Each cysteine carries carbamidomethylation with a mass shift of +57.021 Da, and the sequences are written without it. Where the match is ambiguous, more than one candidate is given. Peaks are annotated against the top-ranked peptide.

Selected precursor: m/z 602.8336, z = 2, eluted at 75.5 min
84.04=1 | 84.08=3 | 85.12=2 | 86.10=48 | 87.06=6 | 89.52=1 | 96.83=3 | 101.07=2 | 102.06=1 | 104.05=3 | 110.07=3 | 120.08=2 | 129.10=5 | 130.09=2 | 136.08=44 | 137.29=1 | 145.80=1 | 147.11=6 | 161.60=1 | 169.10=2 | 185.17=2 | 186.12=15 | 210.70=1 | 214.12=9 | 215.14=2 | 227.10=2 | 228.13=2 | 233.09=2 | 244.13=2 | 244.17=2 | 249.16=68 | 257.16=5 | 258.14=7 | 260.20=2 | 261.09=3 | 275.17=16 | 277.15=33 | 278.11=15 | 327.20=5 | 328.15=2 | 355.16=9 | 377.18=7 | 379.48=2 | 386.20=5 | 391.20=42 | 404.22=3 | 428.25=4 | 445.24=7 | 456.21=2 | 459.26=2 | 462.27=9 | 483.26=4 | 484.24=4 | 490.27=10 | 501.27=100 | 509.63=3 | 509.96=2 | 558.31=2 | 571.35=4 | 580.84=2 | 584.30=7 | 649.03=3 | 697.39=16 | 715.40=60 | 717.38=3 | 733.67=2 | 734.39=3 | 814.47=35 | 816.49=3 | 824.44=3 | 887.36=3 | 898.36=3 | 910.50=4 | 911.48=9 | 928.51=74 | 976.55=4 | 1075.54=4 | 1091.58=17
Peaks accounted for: 147.11: y1; 275.17: y2; 404.22: y3; 501.27: y4; 715.40: y6; 814.47: y7; 928.51: y8; 1091.58: y9; 277.15: b2; 391.20: b3; 490.27: b4; 129.10: y1-H2O; 130.09: y1-NH3; 257.16: y2-H2O; 258.14: y2-NH3; 386.20: y3-H2O; 483.26: y4-H2O; 484.24: y4-NH3; 584.30: y5-H2O; 697.39: y6-H2O; 910.50: y8-H2O; 911.48: y8-NH3; 249.16: a2; 462.27: a4; 186.12: internal NV-CO; 214.12: internal NV; 215.14: internal LT; 227.10: internal PE; 278.11: internal YN; 327.20: internal NVL; 328.15: internal TPE; 355.16: internal PEQ; 377.18: internal YNV; 428.25: internal NVLT; 456.21: internal TPEQ; 84.04: Imm-E-H2O; 84.08: Imm-K-NH3; 86.10: Imm-L/I; 87.06: Imm-N; 101.07: Imm-Q; 102.06: Imm-E; 136.08: Imm-Y
Candidate peptides:
#1 IYNVLTPEQK 99%
Backbone bonds with an ion: 8 of 9 | Order not fixed by the main ion series: L5-T6

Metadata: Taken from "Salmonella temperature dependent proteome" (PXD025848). Biological source: Salmonella enterica subsp. enterica serovar Typhimurium str. 14028S. The peptides result from digestion with trypsin. The mass spectrometer was Q Exactive.